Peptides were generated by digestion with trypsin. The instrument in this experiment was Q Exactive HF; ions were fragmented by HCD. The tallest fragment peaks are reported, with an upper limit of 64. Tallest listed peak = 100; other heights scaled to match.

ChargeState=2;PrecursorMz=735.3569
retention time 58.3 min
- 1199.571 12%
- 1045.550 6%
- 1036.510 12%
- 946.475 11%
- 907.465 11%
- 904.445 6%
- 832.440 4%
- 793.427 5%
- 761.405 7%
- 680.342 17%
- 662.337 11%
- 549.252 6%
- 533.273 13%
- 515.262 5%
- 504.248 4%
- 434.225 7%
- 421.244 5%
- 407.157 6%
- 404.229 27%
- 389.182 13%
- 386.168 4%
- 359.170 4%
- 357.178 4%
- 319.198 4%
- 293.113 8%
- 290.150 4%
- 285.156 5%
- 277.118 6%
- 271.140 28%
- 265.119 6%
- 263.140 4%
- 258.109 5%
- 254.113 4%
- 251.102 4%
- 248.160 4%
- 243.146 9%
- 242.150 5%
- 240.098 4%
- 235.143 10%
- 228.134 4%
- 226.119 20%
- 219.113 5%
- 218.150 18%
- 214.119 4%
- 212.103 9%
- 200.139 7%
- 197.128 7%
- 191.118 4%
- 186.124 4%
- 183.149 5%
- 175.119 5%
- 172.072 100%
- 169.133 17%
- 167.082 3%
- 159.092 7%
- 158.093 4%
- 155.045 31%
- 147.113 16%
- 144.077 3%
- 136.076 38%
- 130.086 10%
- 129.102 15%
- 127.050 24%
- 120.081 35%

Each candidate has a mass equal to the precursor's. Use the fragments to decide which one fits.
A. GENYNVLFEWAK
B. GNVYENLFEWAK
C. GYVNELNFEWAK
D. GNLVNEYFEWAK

Answer: B
Per candidate, the matched b and y ions number 6 for A, 11 for B, 7 for C and 7 for D.

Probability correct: 0.99
Peak labels:
imm F: 120.081
y1-18: 129.102
y1-17: 130.086
imm Y: 136.076
a2: 144.077
y1: 147.113
b2-17: 155.045
imm W: 159.092
b2: 172.072
int NV-28: 186.124
y2-18: 200.139
int NV: 214.119
y2: 218.150
int NL: 228.134
int VY-28: 235.143
a3: 243.146
b3-17: 254.113
int VY: 263.140
int YE-28: 265.119
b3: 271.140
int FE: 277.118
int YE: 293.113
int ENL: 357.178
y3: 404.229
int YEN: 407.157
int ENLF: 504.248
y4-18: 515.262
y4: 533.273
y5-18: 662.337
y5: 680.342
y6: 793.427
y7: 907.465
y8: 1036.510
y9: 1199.571